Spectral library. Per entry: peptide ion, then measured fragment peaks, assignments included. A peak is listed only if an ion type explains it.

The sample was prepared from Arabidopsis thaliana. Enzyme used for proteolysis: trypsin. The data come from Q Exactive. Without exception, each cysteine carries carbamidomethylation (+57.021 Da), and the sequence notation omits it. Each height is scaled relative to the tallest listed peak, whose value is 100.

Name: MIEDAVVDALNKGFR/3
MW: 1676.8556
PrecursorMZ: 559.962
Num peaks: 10
403.24 21 y_7++
415.19 11 EDAV internal
510.28 14 y_9++
621.35 15 y_5
652.86 24 y_12++
717.37 33 y_13++
734.44 9 y_6
920.50 80 y_8
1019.57 100 y_9
1118.63 23 y_10
Probability: 99%

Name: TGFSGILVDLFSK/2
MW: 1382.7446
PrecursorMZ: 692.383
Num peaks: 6
494.30 37 y_4
609.32 34 y_5
708.39 44 y_6
821.48 71 y_7
991.58 33 y_9
1078.61 100 y_10
Probability: 99%

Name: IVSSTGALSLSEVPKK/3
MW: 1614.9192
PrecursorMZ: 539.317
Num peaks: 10
372.26 92 y_3
471.33 26 y_4
615.36 17 y_12++
687.40 49 y_6
702.39 22 y_14++
751.93 25 y_15++
800.49 33 y_7
887.53 100 y_8
1000.61 57 y_9
1128.67 45 y_11
Probability: 99%